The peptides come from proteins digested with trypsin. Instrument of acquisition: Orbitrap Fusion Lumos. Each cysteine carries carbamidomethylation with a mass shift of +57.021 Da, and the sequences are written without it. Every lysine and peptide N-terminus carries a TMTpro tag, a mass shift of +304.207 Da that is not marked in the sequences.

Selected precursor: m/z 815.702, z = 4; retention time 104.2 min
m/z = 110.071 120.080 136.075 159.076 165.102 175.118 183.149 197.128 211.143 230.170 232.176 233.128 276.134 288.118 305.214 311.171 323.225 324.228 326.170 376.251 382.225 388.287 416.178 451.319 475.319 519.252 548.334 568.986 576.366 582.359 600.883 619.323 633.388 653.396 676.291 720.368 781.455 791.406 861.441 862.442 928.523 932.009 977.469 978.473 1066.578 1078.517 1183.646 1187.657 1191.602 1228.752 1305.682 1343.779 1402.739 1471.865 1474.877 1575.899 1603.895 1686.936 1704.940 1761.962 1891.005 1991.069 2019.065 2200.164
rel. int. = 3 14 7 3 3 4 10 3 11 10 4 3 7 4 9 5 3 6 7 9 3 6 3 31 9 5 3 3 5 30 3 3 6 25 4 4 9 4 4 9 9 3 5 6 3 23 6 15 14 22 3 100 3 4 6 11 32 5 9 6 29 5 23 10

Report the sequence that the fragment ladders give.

For the precursor at m/z 815.702 in charge state 4+, the neutral mass is 3258.779 Da.

From a start of water plus a proton (19.018), the y ions read from the C-terminal end:
y1 451.319: +432.301 = K(+304.21)
y2 582.359: +131.040 = M
y3 653.396: +71.037 = A
y4 781.455: +128.059 = Q
y5 928.523: +147.068 = F
Final y -> MH+: 2331.26 = a gap (residues unknown)

Take a proton (1.007) as the start and read the b series from the N-terminus:
b1 376.251: +375.244 = A with the terminal +304.21
b2 475.319: +99.068 = V
b3 576.366: +101.047 = T
b4 633.388: +57.022 = G
b6 1228.752: +595.364 = perhaps K(+304.21) + Y (order unknown)
b7 1343.779: +115.027 = D
b9 1603.895: +260.116 = perhaps L/I + M(+15.99), or P + Y (order unknown)
b10 1704.940: +101.045 = T
b11 1761.962: +57.022 = G
b12 1891.005: +129.043 = E
b13 2019.065: +128.060 = Q

From b 2019.065, y 928.523 and the neutral mass: 313.21 = a gap (residues unknown)

Sequence with mass gaps: AVTG[gap 595.364]D[gap 260.116]TGEQ[gap 313.21]FQAMK.

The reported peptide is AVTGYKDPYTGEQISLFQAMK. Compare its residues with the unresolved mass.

YK[TMTpro] weighs 595.365, for the gap of 595.364.
PY weighs 260.116, for the gap of 260.116.
ISL weighs 313.200, for the gap of 313.21.
Calculated mass 3258.778 Da; observed 3258.779 Da.

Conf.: 0.99
Identified fragments:
mz,ion
120.080,imm. F
136.075,imm. Y
159.076,internal-TG
276.134,internal-FQ
288.118,internal-TGE
305.214,intact tag
376.251,b_1
416.178,internal-TGEQ
451.319,y_1
475.319,b_2
548.334,internal-KD
576.366,b_3
582.359,y_2
633.388,b_4
653.396,y_3
676.291,internal-PYTGEQ
781.455,y_4
928.523,y_5
1066.578,b_14^2+
1228.752,b_6
1305.682,y_17-NH3^2+
1343.779,b_7
1575.899,a_9
1603.895,b_9
1686.936,b_10-H2O
1704.940,b_10
1761.962,b_11
1891.005,b_12
1991.069,a_13
2019.065,b_13